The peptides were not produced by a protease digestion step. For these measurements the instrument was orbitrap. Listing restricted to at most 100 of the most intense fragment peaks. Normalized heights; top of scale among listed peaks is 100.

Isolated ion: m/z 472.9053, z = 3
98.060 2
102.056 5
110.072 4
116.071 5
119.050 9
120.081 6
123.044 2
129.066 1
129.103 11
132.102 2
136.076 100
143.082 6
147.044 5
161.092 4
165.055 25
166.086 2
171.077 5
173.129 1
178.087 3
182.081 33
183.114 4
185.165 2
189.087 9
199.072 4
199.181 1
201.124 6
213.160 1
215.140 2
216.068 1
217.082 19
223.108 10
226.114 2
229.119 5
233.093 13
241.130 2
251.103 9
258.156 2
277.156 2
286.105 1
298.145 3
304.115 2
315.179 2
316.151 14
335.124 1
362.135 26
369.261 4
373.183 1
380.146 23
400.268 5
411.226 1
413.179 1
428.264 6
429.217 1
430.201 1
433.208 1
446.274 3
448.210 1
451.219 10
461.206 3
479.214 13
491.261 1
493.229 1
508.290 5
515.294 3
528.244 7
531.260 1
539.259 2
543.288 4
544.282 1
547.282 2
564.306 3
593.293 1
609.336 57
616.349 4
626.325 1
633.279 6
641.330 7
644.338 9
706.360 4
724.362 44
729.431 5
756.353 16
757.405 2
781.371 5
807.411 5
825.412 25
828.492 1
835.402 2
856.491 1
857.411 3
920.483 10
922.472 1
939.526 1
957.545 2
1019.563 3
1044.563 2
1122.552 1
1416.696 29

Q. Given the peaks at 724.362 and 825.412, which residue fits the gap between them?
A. Gap: 101.050 | Match: threonine (T) | Residue mass: 101.048

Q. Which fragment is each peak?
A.
  182.081 y(1) +Y
  508.290 y(4) +RGL
  609.336 y(5) +T
  724.362 y(6) +D
  825.412 y(7) +T
  251.103 b(2) +YS
  380.146 b(3) +E
  479.214 b(4) +V
  1122.552 b(10)
  277.156 y(2)-H2O
  491.261 y(4)-NH3
  920.483 y(8)-H2O
  1019.563 y(9)-H2O
  233.093 b(2)-H2O
  362.135 b(3)-H2O
  461.206 b(4)-H2O
  223.108 a(2)
  451.219 a(4)
  1416.696 parent
  185.165 internal VL-CO
  189.087 internal SE-CO
  199.072 internal SE-H2O
  201.124 internal EV-CO
  213.160 internal VL
  215.140 internal LT
  217.082 internal SE
  229.119 internal EV
  258.156 internal TR
  315.179 internal TRG
  316.151 internal SEV
  373.183 internal DTR
  428.264 internal TRGL
  102.056 E immonium
  136.076 Y immonium

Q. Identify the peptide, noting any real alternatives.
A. YSEVLTDTRGLY [0.99]

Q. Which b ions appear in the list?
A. b2, b3, b4 and b10.

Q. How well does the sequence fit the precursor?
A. Expected m/z 472.9050; deviation +0.6 ppm.

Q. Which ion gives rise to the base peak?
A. That's Y immonium at m/z 136.076, in other words the immonium ion of tyrosine.